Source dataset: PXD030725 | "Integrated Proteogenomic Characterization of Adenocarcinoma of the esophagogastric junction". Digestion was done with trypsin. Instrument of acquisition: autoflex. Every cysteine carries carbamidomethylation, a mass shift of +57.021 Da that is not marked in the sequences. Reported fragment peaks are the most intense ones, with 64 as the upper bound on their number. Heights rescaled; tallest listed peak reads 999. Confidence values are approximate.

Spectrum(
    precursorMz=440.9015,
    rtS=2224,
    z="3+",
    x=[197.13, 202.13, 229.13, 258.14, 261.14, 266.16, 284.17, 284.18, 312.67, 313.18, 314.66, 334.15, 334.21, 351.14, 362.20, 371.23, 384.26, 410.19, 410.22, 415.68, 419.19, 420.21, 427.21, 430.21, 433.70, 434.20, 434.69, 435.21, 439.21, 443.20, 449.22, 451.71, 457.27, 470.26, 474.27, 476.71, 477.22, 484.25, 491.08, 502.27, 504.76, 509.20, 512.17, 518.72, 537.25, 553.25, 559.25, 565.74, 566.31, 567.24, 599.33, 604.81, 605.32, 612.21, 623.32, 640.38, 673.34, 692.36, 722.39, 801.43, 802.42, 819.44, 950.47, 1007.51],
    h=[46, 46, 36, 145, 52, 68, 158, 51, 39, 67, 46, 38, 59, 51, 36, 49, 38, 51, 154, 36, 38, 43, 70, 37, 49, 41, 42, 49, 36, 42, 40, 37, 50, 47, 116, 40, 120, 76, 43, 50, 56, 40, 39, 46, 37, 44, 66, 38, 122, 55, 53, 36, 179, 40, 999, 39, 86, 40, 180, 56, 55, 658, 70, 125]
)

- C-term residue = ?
  That is lysine (K).

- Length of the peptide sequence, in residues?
  Residue count: 13.

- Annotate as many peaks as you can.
  y2 +HK at 284.17 | y5 +PNA at 566.31 | y6 +G at 623.32 | y7 +V at 722.39 | y8 +P at 819.44 | y8(2+) at 410.22 | y9 +M at 950.47 | y10 +G at 1007.51 | b4 at 371.23 | b5 +M at 502.27 | b6 +P at 599.33 | y2-H2O at 266.16 | y8-NH3 at 802.42 | b5-H2O at 484.25 | a5 at 474.27 | PV internal at 197.13 | SLG internal at 258.14

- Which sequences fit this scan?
  - ISLGMPVGPNAHK (confidence 99%)